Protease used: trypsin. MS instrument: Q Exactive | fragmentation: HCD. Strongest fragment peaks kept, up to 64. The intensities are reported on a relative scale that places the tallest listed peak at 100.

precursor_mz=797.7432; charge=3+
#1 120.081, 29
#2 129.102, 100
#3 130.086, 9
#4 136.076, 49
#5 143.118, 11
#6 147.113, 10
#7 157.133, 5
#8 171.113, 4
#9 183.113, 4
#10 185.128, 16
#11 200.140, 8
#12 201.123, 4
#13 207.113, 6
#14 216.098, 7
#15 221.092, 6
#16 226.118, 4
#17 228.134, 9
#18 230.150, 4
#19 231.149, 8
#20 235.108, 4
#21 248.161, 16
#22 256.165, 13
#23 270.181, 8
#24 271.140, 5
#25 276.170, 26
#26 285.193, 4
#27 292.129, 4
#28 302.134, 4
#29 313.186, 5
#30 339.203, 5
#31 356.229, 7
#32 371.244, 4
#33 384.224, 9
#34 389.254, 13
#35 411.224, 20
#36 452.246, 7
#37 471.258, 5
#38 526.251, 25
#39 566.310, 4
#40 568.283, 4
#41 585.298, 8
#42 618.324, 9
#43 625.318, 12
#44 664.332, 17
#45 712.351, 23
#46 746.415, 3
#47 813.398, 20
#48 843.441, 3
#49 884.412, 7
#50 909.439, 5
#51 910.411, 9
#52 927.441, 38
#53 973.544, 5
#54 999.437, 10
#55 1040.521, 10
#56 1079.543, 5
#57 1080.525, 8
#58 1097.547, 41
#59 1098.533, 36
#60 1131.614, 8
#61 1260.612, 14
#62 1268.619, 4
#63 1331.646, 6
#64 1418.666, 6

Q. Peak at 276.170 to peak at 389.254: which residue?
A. It works out to 113.084, which fits leucine or isoleucine (L/I) (residue mass 113.084).

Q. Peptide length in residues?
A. Peptide length = 21 residues.

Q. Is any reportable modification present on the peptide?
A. None to report.

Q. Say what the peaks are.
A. 120.08 F immonium | 129.10 y1-H2O | 130.09 y1-NH3 | 136.08 Y immonium | 143.12 GL-CO internal | 147.11 y1 | 171.11 GL internal | 183.11 LS-H2O internal | 200.14 IN-CO internal | 201.12 LS internal | 207.11 AY-CO internal | 216.10 NT internal | 221.09 YG internal | 228.13 IN internal | 230.15 y2-H2O | 235.11 AY internal | 248.16 y2 | 276.17 b2 | 292.13 AYG internal | 302.13 SVD internal | 356.23 KIN internal | 371.24 b3-H2O | 389.25 b3 | 411.22 y3 | 471.26 KIND internal | 526.25 y4 | 566.31 b10++ | 618.32 b5 | 625.32 y5 | 712.35 y6 | 746.42 b6 | 813.40 y7 | 843.44 b7-NH3 | 910.41 y8-NH3 | 927.44 y8 | 973.54 b8 | 1040.52 y9 | 1079.54 y10-H2O | 1080.53 y10-NH3 | 1097.55 y10 | 1131.61 b10 | 1260.61 y11 | 1331.65 y12 | 1418.67 y13

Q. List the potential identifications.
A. FKINDKNLSAYGLNTSVDYTK
Confidence: 0.99

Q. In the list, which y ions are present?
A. y1, y2, y3, y4, y5, y6, y7, y8, y9, y10, y11, y12 and y13.

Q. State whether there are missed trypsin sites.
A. The enzyme failed to cut after K2 and K6, giving a count of 2.